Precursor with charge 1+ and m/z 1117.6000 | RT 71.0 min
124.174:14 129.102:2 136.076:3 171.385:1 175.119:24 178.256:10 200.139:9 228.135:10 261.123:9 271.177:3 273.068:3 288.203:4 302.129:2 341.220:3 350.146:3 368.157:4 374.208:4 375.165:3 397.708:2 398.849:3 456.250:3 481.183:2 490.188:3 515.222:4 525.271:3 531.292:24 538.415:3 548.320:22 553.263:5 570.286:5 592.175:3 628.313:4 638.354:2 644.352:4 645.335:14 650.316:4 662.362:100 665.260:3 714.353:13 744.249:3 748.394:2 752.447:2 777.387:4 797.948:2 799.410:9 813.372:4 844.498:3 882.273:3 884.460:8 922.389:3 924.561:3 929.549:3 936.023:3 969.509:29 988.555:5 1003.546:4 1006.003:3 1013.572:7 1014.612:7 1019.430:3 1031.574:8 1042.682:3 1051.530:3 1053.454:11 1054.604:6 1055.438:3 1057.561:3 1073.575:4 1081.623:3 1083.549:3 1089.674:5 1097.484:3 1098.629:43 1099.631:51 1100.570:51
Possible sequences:
1) NIIDNPYLR - 99%
Modifications: none
Molecular formula: C50H80N14O15
Theoretical neutral mass: 1116.5928 Da
Mass error: -0.0 ppm
Backbone bonds with an ion: 7 of 8
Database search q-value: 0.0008
Peak labels: y5+ 662.36, p-NH3+ 1100.57, y1+ 175.12, y4-NH3+ 531.29, y4+ 548.32, y5-NH3+ 645.34, b2+ 228.14, int PY 261.12, a2+ 200.14, b5-NH3+ 553.26, b5+ 570.29, int PYL 374.21, b6-NH3+ 650.32, y6+ 777.39, y8+ 1003.55, y2+ 288.20, b7-NH3+ 813.37, b3+ 341.22, b4+ 456.25, imm Y 136.08, int NPY 375.17

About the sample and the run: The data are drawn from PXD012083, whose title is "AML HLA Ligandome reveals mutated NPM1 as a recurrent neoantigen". organism=Homo sapiens. Digestion: none; peptides measured without protease treatment. Dissociation method: HCD.